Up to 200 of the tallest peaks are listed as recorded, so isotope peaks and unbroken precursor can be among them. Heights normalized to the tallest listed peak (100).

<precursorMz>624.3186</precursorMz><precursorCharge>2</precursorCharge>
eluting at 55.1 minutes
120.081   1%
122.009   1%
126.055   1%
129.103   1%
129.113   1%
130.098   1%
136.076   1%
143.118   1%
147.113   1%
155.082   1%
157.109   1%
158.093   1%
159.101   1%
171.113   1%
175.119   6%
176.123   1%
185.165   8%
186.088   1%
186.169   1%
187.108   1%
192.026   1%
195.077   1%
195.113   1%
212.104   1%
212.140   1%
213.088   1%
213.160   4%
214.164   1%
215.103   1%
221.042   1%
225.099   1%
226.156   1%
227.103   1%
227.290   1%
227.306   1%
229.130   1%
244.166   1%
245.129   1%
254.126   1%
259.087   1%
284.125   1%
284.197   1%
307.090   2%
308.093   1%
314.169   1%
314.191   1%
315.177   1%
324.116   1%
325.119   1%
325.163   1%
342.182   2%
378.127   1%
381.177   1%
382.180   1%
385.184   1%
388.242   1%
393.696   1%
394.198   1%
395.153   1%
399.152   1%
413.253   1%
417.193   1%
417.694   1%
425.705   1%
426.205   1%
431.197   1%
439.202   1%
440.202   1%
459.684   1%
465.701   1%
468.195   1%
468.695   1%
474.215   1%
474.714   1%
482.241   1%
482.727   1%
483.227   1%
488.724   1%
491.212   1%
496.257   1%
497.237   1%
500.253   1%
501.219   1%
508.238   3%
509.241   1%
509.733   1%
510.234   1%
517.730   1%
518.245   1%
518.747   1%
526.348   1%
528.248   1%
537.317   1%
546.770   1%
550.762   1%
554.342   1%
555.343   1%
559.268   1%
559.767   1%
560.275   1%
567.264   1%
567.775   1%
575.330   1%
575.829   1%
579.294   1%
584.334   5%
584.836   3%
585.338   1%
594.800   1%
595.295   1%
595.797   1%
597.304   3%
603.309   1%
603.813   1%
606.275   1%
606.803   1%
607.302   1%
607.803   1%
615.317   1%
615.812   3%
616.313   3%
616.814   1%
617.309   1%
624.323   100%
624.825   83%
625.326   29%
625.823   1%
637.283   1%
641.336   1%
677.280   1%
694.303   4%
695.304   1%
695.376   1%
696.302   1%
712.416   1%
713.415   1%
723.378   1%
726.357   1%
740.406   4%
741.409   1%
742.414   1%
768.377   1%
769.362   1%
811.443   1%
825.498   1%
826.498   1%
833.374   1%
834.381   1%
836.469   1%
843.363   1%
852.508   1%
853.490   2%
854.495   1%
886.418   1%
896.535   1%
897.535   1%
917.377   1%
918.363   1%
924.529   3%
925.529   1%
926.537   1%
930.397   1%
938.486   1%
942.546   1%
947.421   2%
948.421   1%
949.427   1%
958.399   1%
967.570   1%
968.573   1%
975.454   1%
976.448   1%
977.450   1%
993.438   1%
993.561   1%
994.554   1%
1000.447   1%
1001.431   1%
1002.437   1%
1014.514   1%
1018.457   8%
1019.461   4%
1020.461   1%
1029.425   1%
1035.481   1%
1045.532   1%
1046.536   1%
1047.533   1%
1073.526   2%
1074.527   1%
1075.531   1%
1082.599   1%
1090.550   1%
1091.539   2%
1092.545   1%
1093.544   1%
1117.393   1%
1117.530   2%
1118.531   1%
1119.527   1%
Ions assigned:
129.113,imm. R
143.118,int. VA-CO
157.109,y1-H2O
158.093,y1-NH3
171.113,int. VA
175.119,y1
176.123,y1 13C
185.165,a2
186.088,int. AN
186.169,a2 13C
213.160,b2
214.164,b2 13C
221.042,int. AC(+45.99)
284.197,b3
307.090,y2-NH3
308.093,y2-NH3 13C
314.169,int. EIA
324.116,y2
325.119,y2 13C
378.127,y3-NH3
395.153,y3
417.193,y7-NH3^2
417.694,y7-NH3^2 13C
425.705,y7^2
426.205,y7^2 13C
474.215,y8-NH3^2
474.714,y8-NH3^2 13C
482.727,y8^2
483.227,y8^2 13C
491.212,y4-NH3
508.238,y4
509.241,y4 13C
509.733,y9-NH3^2
518.245,y9^2
518.747,y9^2 13C
526.348,a5
537.317,b5-NH3
554.342,b5
555.343,b5 13C
559.268,y10-NH3^2
559.767,y10-NH3^2 13C
567.775,y10^2
615.317,parent-H2O^2
615.812,parent-NH3^2
616.313,parent-NH3^2 13C
616.814,parent-NH3^2 13C2
624.323,parent^2
624.825,parent^2 13C
625.326,parent^2 13C2
625.823,parent^2 13C3
637.283,y5
677.280,y6-NH3
694.303,y6
695.304,y6 13C
696.302,y6 13C2
712.416,a7
713.415,a7 13C
723.378,b7-NH3
740.406,b7
741.409,b7 13C
742.414,b7 13C2
825.498,a8
826.498,a8 13C
833.374,y7-NH3
834.381,y7-NH3 13C
836.469,b8-NH3
853.490,b8
854.495,b8 13C
896.535,a9
897.535,a9 13C
924.529,b9
925.529,b9 13C
926.537,b9 13C2
947.421,y8-NH3
948.421,y8-NH3 13C
949.427,y8-NH3 13C2
1018.457,y9-NH3
1019.461,y9-NH3 13C
1020.461,y9-NH3 13C2
1035.481,y9
1045.532,a10
1046.536,a10 13C
1047.533,a10 13C2
1073.526,b10
1074.527,b10 13C
1075.531,b10 13C2
1117.530,y10-NH3
1118.531,y10-NH3 13C
1119.527,y10-NH3 13C2
Ranked matches:
1. LVANRGEIAC(+45.99)R: confident, 99%
PTMs: methylthio (MMTS) blocking on C10
Error: -3.8 ppm
Measured neutral mass: 1246.623 Da
Peptide ends: one end was not made by the enzyme

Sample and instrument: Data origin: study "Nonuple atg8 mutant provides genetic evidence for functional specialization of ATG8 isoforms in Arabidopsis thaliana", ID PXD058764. The sample material stems from Arabidopsis thaliana. The digestion used trypsin. Mass spectrometer Orbitrap Exploris 480, fragmentation HCD.